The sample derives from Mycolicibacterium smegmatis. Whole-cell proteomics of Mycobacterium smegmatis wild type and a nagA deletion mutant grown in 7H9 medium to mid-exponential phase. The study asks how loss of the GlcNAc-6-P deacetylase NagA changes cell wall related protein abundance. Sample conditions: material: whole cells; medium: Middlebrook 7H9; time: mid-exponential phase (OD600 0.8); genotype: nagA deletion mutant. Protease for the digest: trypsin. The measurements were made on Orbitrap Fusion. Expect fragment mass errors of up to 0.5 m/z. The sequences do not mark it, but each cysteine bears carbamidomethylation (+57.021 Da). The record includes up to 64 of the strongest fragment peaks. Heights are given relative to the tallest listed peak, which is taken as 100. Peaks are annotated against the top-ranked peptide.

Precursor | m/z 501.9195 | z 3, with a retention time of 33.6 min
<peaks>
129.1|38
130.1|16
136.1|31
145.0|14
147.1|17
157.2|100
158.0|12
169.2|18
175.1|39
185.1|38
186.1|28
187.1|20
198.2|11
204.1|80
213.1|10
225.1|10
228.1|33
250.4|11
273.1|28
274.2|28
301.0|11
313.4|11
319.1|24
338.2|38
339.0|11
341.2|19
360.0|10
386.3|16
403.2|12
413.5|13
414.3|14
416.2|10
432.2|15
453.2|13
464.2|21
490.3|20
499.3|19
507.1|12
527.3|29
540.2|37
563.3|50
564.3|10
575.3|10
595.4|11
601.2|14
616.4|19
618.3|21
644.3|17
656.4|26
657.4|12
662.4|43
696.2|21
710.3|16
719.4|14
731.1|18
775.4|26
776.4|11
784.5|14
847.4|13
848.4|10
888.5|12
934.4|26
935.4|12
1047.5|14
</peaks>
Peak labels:
y1-H2O: 129.1
imm(Y): 136.1
y1: 147.1
a2: 157.2
b2: 185.1
y2: 204.1
y3: 319.1
y4-H2O: 414.3
y4: 432.2
y5: 595.4
y13++: 696.2
y6: 710.3
y7: 847.4
y8: 934.4
y8 13C: 935.4
y9: 1047.5
Candidate peptides: {"LASGQLSHDYIDGK": 0.99}
Elemental formula: C65H102N18O23
Precursor error: +0.1 ppm
Bonds covered: 11 of 13
Taxon: Mycolicibacterium smegmatis
Observed mass: 1502.737 Da